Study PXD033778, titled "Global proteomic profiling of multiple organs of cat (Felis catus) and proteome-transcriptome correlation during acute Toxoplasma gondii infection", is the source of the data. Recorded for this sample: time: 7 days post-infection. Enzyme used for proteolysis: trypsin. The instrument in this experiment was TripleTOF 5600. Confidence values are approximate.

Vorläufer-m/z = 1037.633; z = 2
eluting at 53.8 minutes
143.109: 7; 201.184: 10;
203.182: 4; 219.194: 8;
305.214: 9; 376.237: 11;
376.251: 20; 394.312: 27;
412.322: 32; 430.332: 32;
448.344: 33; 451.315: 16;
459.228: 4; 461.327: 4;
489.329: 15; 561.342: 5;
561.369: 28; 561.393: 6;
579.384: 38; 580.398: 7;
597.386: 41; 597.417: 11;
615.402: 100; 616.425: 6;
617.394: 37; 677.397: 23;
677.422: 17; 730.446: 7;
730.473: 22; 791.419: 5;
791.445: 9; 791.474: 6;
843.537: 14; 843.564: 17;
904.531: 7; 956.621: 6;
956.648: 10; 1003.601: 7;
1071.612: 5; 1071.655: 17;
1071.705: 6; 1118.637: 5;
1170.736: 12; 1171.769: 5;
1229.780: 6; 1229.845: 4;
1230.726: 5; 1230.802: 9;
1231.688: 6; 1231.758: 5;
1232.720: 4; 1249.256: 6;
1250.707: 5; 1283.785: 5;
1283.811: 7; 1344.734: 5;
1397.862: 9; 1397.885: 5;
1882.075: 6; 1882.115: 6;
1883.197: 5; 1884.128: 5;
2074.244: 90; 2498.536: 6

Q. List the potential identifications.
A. (itraq8)-ALQLILDVLNPEK(itraq8) - 99%

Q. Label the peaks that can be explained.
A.
305.21 → whole tag
376.25 → b1
451.32 → y1
489.33 → b2
617.39 → b3
677.42 → y3
730.47 → b4
791.45 → y4
843.56 → b5
904.53 → y5
956.65 → b6
1003.60 → y6
1071.66 → b7
1118.64 → y7
1170.74 → b8
1283.81 → b9
1397.86 → b10

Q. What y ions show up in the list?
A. y1, y3, y4, y5, y6 and y7.

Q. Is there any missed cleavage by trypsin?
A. Count: 0.

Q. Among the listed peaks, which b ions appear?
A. b1, b2, b3, b4, b5, b6, b7, b8, b9 and b10.

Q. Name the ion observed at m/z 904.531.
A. mz=904.531; ion=y5; description=the last 5 residues (LNPEK), charge 1+